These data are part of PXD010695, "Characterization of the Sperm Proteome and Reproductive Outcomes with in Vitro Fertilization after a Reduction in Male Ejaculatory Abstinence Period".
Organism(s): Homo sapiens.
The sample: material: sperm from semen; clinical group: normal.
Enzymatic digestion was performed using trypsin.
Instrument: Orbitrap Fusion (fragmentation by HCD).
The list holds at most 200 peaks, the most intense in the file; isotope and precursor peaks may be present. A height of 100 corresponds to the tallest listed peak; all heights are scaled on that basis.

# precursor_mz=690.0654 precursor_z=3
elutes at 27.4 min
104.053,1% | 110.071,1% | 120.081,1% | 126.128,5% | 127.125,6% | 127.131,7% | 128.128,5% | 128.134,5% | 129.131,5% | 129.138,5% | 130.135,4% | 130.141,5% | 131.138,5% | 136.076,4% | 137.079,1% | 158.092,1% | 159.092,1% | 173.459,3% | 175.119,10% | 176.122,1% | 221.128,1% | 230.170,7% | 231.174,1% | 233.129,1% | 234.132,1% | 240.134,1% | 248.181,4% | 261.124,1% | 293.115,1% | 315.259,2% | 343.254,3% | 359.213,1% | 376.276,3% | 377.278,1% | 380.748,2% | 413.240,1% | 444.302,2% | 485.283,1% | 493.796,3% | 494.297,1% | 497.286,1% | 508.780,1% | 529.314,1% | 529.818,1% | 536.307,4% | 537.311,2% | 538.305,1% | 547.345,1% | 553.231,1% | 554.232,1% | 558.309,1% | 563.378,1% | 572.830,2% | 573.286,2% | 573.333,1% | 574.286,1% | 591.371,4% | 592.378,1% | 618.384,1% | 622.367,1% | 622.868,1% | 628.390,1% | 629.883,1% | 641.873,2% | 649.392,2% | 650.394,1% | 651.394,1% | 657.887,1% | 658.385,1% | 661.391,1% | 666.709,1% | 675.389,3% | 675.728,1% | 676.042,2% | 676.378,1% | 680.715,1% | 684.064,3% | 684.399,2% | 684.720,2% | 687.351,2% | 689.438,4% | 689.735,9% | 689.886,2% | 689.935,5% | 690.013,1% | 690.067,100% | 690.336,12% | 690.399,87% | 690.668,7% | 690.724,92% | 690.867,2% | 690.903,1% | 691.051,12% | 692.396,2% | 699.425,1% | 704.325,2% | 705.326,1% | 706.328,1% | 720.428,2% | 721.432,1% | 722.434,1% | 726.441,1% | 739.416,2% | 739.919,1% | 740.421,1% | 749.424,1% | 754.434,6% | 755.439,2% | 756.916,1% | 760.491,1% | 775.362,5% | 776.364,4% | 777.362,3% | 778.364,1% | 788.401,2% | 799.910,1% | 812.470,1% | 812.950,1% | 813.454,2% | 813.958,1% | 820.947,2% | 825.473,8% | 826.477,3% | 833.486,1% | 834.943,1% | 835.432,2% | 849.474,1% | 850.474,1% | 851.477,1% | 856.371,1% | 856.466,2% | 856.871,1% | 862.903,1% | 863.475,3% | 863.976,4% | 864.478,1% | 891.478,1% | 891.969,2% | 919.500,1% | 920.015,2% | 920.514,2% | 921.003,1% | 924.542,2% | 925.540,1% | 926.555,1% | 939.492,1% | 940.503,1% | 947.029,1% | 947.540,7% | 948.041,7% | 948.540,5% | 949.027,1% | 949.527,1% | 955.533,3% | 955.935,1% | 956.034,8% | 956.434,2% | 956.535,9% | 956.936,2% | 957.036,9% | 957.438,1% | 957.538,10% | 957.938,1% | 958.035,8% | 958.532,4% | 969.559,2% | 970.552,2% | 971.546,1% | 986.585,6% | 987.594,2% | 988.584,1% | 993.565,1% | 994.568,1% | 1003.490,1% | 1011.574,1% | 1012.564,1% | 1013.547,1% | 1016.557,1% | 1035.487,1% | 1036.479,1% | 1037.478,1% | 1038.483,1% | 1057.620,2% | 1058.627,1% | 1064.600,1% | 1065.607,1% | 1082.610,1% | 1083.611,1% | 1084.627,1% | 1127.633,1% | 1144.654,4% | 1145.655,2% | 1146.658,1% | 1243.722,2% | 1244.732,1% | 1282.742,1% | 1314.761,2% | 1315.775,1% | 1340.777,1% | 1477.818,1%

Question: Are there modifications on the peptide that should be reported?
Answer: Yes. What should be reported: a TMT 6/10/11-plex tag on the N-terminus and a TMT 6/10/11-plex tag on K11.

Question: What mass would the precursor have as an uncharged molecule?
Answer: Result 2067.174 Da; calc: (m/z − 1.00728) × 3.

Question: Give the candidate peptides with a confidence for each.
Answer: (tmt)-LTFYAVSAPEK(tmt)LDR
Certainty: high
Alternatives: none in contention

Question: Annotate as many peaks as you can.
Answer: 690.067 is prec^3+, 690.399 is prec^3+ iso1, 175.119 is y1, 825.473 is b5, 947.540 is b13^2+, 230.170 is whole tag, 127.131 is tag reporter, 948.041 is b13^2+ iso1, 986.585 is y6, 754.434 is b4, 127.125 is tag reporter, 126.128 is tag reporter, 129.131 is tag reporter, 128.134 is tag reporter, 128.128 is tag reporter, 131.138 is tag reporter, 129.138 is tag reporter, 130.141 is tag reporter, 948.540 is b13^2+ iso2, 136.076 is immonium Y, 1144.654 is y8, 130.135 is tag reporter, 591.371 is b3, 863.976 is y13^2+ iso1, 863.475 is y13^2+, 493.796 is y6^2+, 826.477 is b5 iso1, 343.254 is b1, 684.064 is prec-18^3+, 969.559 is y6-17, 1145.655 is y8 iso1, 987.594 is y6 iso1, 684.399 is prec-18^3+ iso1, 755.439 is b4 iso1, 572.830 is y8^2+, 924.542 is b6, 444.302 is b2, 1243.722 is y9, 739.416 is y11^2+, 315.259 is a1, 1314.761 is y10, 380.748 is y4^2+, 813.454 is y12^2+ iso1, 1057.620 is y7, 1011.574 is b7, 1064.600 is b8-18, 529.314 is y7^2+, 864.478 is y13^2+ iso2, 812.470 is PEK(tmt)LD internal, 812.950 is y12^2+, 622.367 is y9^2+, 657.887 is y10^2+, 494.297 is y6^2+ iso1, 1058.627 is y7 iso1, 1082.610 is b8, 120.081 is immonium F, 925.540 is b6 iso1, 1244.732 is y9 iso1, 993.565 is b7-18, 1127.633 is y8-17, 1315.775 is y10 iso1, 658.385 is y10^2+ iso1, 1065.607 is b8-18 iso1, 726.441 is a4, 739.919 is y11^2+ iso1, 1477.818 is y11, 592.378 is b3 iso1, 231.174 is whole tag iso1, 994.568 is b7-18 iso1, 1146.658 is y8 iso2, 740.421 is y11^2+ iso2, 563.378 is a3, 485.283 is y6-17^2+, 622.868 is y9^2+ iso1, 158.092 is y1-17, 813.958 is y12^2+ iso2, 833.486 is b11^2+, 1083.611 is b8 iso1, 176.122 is y1 iso1, 760.491 is y4, 573.333 is y8^2+ iso1, 529.818 is y7^2+ iso1, 137.079 is immonium Y iso1

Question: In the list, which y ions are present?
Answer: y1, y4, y6, y7, y8, y9, y10, y11, y12 and y13.

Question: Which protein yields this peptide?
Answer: Protein EFR3 homolog A (EFR3A, Q14156), residues 40 to 53.

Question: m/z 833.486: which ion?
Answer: The ion observed at m/z 833.486 is b11^2+. It represents the first 11 residues (LTFYAVSAPEK), charge 2+.

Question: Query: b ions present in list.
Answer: b1, b2, b3, b4, b5, b6, b7, b8, b11 and b13.